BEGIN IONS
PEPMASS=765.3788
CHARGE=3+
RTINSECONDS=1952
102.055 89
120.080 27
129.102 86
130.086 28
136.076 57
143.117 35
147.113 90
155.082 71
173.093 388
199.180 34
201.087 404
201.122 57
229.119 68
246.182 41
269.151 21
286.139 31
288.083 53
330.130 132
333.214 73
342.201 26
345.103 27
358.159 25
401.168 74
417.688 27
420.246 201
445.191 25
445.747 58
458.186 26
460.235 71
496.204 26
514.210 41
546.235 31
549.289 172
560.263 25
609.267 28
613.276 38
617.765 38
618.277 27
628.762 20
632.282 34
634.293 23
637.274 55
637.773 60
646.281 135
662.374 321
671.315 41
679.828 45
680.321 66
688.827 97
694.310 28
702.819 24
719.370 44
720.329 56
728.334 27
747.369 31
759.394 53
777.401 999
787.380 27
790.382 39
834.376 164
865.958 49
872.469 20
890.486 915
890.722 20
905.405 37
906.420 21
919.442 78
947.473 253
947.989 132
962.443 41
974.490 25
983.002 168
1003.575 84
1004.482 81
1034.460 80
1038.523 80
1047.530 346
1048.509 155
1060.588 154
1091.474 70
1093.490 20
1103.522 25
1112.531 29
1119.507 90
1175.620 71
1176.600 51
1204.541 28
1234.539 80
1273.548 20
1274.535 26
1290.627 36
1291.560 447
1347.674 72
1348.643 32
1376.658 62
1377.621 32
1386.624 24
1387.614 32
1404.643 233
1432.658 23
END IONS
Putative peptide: AEEAYRNLGDDGLIDLESSVK (prob. 0.99)
Modifications: none
Chemical formula: C97H156N26O38
Calculated monoisotopic mass: 2293.1074 Da
Mass error: +3.1 ppm
Protein: DNA-directed RNA polymerase subunit beta (rpoB1, Q6LXI9)
Measured neutral mass: 2293.115 Da
Stretches of unproven order: A1-E2
Interpreted peaks: {"y7": 777.401, "y8": 890.486, "b12": 1291.560, "b2": 201.087, "a2": 173.093, "y19++": 1047.530, "y6": 662.374, "b13": 1404.643, "y4": 420.246, "y5": 549.289, "y18++": 983.002, "b7": 834.376, "y10": 1060.588, "b12++": 646.281, "b3": 330.130, "y1": 147.113, "b10": 1119.507, "imm(E)": 102.055, "y1-H2O": 129.102, "y9": 1003.575, "b9": 1004.482, "b11": 1234.539, "y19-H2O++": 1038.523, "b4": 401.168, "y3": 333.214, "y13": 1347.674, "y11": 1175.620, "int ID": 229.119, "b12-NH3++": 637.773, "y8++": 445.747, "int ID-CO": 201.122, "imm(Y)": 136.076, "b6": 720.329, "b12-H2O++": 637.274, "int GDD": 288.083, "y7-H2O": 759.394, "y16++": 865.958, "y2": 246.182, "b11++": 617.765, "b13-NH3": 1387.614, "int LGD": 286.139, "y1-NH3": 130.086, "b13-NH3++": 694.310, "int GDDG": 345.103, "b7++": 417.688, "b12-NH3": 1274.535, "int LID": 342.201, "int DLES": 445.191, "int DLE": 358.159, "y18-NH3++": 974.490, "y20-NH3++": 1103.522, "b10++": 560.263, "b13++": 702.819, "b13-H2O": 1386.624, "y8-H2O": 872.469, "b12-H2O": 1273.548}

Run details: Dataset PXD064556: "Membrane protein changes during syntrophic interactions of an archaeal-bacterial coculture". Species listed for the study: Nitratidesulfovibrio vulgaris str. Hildenborough and Methanococcus maripaludis S2. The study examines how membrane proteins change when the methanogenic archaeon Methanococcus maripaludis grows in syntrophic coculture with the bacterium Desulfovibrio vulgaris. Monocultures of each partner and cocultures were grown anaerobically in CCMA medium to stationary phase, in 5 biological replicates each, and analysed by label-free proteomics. Conditions of this sample: treatment: monoculture; material: whole cells; medium: CCMA medium, anaerobic, 37 °C; time: stationary phase. The proteins had been digested by trypsin. Spectra from Orbitrap Exploris 480, fragmentation method HCD.